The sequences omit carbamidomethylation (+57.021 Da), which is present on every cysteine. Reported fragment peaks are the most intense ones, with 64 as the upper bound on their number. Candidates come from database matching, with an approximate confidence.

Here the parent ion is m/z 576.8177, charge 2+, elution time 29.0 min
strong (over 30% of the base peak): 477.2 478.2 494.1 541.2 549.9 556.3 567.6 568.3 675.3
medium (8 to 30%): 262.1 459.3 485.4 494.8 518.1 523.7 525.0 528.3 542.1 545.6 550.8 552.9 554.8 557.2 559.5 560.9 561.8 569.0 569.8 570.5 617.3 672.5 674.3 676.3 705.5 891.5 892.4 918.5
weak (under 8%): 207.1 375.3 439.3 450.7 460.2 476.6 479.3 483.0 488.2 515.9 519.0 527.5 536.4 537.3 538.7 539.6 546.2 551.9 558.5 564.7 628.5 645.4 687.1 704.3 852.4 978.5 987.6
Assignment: AYTSLEIISR
Probability: 0.99
Also possible: n/a
Modified residues: none; Molecular formula: C51H85N13O17; Error: +1.9 ppm; Protein match: Leucine--tRNA ligase (leuS, A0ABT5UUW2); Neutral mass: 1151.621 Da
Ions assigned: 262.1 -> y2, 375.3 -> y3, 488.2 -> y4, 617.3 -> y5, 918.5 -> y8, 541.2 -> y9++, 536.4 -> b5, 891.5 -> b8, 978.5 -> b9, 207.1 -> a2, 567.6 -> prec-H2O++

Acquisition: Source organism: Eubacterium limosum. Cleaved with trypsin. Note that the instrument was Orbitrap Fusion. Expect fragment mass errors of up to 0.5 m/z.